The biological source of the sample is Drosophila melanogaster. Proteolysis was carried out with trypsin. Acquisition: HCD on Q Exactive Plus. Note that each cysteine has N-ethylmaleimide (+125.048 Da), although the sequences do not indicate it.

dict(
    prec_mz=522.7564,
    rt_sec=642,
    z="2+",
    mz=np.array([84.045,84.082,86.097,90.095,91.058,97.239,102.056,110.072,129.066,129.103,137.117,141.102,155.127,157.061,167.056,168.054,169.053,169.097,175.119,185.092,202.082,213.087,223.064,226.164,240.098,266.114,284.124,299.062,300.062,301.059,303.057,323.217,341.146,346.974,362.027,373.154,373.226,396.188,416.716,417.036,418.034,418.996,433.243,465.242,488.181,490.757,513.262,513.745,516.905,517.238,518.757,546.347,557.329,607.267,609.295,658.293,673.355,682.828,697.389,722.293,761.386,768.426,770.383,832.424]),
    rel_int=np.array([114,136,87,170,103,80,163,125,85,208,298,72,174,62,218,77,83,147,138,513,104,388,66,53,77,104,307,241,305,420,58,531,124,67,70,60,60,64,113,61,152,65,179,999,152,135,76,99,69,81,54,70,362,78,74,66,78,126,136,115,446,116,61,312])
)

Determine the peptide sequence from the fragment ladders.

At charge 2+, a precursor m/z of 522.7564 gives a neutral mass of 1043.498 Da.

Series: y; read from: C-terminus; start: water plus a proton (19.018):
y1 155.127: +136.109 = K(+8.01)
y2 226.164: +71.037 = A
y3 323.217: +97.053 = P
y5 557.329: +234.112 = a gap that may be A + Y, or F + S, or H + P (this step gives no order)
y7 761.386: +204.057 = a gap that may be G + M(+15.99) (this step gives no order)
y8 832.424: +71.038 = A
Delta (MH+ - last y): 212.08 = a gap that may be D + P (this step gives no order)

The b-ion series, read from the N-terminus, with a start of 1.007 (one proton):
b2 213.087: +212.080 = a gap that may be D + P (this step gives no order)
b3 284.124: +71.037 = A
b4 341.146: +57.022 = G
b5 488.181: +147.035 = M(+15.99)
b7 722.293: +234.112 = a gap that may be A + Y, or F + S, or H + P (this step gives no order)
Subtract the last b ion from the whole peptide (MH+, less water): 304.20 = an unread stretch

So far the sequence reads [212.080]AGM[Oxidation][234.112]PAK[Label:13C(6)15N(2)], with masses in place of the unread parts.

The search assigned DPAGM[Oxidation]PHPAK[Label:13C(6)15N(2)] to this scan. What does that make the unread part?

212.080: DP, 212.080 by calculation
234.112: PH, 234.112 by calculation
Peptide mass: 1043.495 Da (calculated).

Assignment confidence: 99%
Peak identities: y9²⁺ at 465.24; y3 at 323.22; a2 at 185.09; y7 at 761.39; b2 at 213.09; y5 at 557.33; y8 at 832.42; b3 at 284.12; y1-H2O at 137.12; y9-CH4SO²⁺ at 433.24; y1 at 155.13; b5 at 488.18; internal-PA at 169.10; y7-CH4SO at 697.39; p-CH4SO²⁺ at 490.76; imm H at 110.07; b4 at 341.15; y8-CH4SO at 768.43; b7 at 722.29; y8²⁺ at 416.72; b3-H2O at 266.11; p-H2O²⁺ at 513.75; internal-AG at 129.07; internal-PAGM[Oxidation]PH at 607.27; internal-PA-CO at 141.10; b7-CH4SO at 658.29; internal-PAGM[Oxidation] at 373.15; y2 at 226.16